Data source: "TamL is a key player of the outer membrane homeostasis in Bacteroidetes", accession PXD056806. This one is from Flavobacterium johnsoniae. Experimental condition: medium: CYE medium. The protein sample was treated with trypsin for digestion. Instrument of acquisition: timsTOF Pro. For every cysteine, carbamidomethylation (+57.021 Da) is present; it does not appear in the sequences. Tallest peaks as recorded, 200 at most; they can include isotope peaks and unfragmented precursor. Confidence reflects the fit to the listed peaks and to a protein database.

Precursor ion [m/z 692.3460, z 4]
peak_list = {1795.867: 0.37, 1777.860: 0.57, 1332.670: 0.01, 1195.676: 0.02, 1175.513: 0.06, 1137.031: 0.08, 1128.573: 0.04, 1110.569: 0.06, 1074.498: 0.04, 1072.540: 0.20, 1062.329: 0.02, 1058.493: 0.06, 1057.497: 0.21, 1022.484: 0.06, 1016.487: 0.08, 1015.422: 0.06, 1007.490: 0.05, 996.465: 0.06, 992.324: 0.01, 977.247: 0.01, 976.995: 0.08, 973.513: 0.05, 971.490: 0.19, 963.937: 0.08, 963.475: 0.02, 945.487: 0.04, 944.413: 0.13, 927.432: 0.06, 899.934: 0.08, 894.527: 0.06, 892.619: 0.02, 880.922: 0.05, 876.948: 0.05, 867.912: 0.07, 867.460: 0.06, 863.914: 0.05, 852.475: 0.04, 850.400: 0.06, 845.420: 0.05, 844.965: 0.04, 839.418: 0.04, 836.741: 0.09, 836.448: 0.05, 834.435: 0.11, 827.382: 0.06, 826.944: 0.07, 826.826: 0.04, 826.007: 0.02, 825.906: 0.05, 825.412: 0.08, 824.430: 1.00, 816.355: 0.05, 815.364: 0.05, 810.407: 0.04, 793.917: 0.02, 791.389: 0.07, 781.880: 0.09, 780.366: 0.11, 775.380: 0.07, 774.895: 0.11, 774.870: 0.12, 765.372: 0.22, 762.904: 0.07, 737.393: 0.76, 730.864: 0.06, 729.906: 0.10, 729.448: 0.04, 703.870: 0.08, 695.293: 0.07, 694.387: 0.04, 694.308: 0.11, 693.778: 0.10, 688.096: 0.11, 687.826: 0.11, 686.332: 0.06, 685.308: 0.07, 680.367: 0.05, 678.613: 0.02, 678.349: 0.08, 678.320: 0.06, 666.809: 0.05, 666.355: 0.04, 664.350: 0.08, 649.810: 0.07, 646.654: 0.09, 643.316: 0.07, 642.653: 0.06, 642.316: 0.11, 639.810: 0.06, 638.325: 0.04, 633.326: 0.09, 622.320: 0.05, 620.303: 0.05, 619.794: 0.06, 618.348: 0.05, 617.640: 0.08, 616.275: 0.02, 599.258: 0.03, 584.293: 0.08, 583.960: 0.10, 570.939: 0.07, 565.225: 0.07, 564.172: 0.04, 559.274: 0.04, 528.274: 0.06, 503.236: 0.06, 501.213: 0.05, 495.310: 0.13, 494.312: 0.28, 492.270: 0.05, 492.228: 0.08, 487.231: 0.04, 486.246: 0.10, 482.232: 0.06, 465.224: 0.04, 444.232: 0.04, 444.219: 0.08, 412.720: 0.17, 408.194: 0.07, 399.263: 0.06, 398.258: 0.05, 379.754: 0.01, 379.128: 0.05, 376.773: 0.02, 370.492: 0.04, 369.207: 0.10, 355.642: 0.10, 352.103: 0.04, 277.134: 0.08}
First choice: APFQNQEEIKFQSFTFSGGEPHIK (prob. 0.99)
Share of listed intensity explained: 46%; Backbone bonds with an ion: 14 of 23; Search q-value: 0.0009; Peptide ends: one end was not made by the enzyme
Peak assignments: y7^2+ at 369.207, y8^2+ at 412.720, b4 at 444.219, y9^2+ at 486.246, int(PFQN) at 487.231, y4 at 494.312, y4 iso1 at 495.310, y6 at 680.367, b6 at 686.332, p-NH3^4+ at 688.096, b12^2+ at 730.864, y7 at 737.393, b13-H2O^2+ at 765.372, y14^2+ at 791.389, b7 at 815.364, y8 at 824.430, b8 at 944.413, b16-NH3^2+ at 963.475, y9 at 971.490, b9 at 1057.497, b9 iso1 at 1058.493, y10 at 1072.540, b20^2+ at 1137.031, b11 at 1332.670, b15-H2O at 1777.860, b15 at 1795.867